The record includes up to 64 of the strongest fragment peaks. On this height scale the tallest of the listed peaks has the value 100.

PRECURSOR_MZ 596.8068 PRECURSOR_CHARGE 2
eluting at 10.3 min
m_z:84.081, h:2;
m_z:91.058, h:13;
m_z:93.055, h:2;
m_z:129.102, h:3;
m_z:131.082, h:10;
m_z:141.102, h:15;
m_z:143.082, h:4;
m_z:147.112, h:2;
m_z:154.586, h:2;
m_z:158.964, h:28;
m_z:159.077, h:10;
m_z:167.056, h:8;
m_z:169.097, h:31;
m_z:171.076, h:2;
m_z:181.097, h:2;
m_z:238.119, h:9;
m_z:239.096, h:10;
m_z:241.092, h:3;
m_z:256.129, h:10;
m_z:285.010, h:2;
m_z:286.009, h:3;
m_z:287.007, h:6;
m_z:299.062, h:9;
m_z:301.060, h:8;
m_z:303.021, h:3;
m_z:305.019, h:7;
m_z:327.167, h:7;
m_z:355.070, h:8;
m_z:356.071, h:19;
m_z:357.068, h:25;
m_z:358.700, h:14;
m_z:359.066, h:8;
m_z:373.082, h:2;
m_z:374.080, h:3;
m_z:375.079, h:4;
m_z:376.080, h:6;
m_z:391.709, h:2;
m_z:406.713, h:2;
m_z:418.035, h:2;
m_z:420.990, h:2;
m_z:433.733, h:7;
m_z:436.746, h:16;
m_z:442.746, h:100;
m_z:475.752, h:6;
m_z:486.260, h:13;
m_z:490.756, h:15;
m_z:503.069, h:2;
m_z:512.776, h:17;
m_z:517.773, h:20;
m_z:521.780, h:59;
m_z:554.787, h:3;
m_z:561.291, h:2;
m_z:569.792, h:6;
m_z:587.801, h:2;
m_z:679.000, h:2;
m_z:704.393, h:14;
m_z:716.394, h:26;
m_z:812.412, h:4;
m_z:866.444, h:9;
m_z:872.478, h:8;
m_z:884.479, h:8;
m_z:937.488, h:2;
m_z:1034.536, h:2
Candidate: ASPAPSK(+162.05)SASK, very low, 35%
Measured neutral mass: 1191.599 Da
Annotation: {"y9²⁺": 517.773, "b2": 159.077, "a2": 131.082, "b3": 256.129, "y7": 866.444, "b3-H2O": 238.119, "y7²⁺": 433.733, "b4": 327.167, "y1-H2O": 129.102, "p-H2O²⁺": 587.801, "y1": 147.112, "y8": 937.488, "y9": 1034.536, "y10²⁺": 561.291, "imm(K-NH3)": 84.081}

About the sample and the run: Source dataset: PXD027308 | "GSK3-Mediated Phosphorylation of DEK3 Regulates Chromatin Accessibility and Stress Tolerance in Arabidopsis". In terms of species, the sample is from Arabidopsis thaliana. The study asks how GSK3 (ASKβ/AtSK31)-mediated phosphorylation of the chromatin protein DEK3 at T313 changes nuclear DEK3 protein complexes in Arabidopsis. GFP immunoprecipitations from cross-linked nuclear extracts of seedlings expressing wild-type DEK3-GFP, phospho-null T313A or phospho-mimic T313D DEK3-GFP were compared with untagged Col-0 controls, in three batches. The protease here was trypsin. How were the spectra acquired? On Q Exactive, using HCD.